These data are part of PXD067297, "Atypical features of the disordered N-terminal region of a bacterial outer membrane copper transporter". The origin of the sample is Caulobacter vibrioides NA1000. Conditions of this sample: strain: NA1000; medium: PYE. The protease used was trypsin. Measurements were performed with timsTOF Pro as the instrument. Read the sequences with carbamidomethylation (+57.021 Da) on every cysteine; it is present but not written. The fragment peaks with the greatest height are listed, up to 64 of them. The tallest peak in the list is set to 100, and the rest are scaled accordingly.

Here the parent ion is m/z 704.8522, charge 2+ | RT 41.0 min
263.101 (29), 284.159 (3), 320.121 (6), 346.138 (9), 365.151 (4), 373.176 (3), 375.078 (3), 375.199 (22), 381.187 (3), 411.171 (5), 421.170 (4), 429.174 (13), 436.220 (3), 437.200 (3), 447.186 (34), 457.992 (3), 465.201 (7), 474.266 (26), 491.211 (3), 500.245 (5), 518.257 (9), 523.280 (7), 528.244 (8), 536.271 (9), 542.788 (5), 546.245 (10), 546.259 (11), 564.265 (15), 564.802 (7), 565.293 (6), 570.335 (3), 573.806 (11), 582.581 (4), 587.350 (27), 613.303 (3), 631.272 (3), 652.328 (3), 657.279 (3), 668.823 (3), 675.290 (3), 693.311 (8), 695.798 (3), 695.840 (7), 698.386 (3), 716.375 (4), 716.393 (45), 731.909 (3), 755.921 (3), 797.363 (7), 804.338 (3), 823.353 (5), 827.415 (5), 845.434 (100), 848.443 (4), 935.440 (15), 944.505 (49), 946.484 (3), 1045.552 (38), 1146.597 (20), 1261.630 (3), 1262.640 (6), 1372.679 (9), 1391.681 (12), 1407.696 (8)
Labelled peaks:
y3: 375.199
y4: 474.266
y5: 587.350
y6: 716.393
y7: 845.434
y8: 944.505
y9: 1045.552
y9 2+: 523.280
y10: 1146.597
y10 2+: 573.806
y11: 1261.630
b2: 263.101
b4: 465.201
b5: 564.265
b6: 693.311
b8: 935.440
y6-H2O: 698.386
y7-H2O: 827.415
y10-H2O 2+: 564.802
y10-NH3 2+: 565.293
b3-H2O: 346.138
b4-H2O: 447.186
b5-H2O: 546.259
b6-H2O: 675.290
b7-H2O: 804.338
a4: 437.200
a5: 536.271
parent-H2O 2+: 695.840
Top candidate: FDTTVEELVEAR
Confidence in the match: firm
Modifications: none
Molecular formula: C61H97N15O23
Monoisotopic mass: 1407.6882 Da
Mass error: +1.2 ppm
Species: Caulobacter vibrioides
Measured neutral mass: 1407.690 Da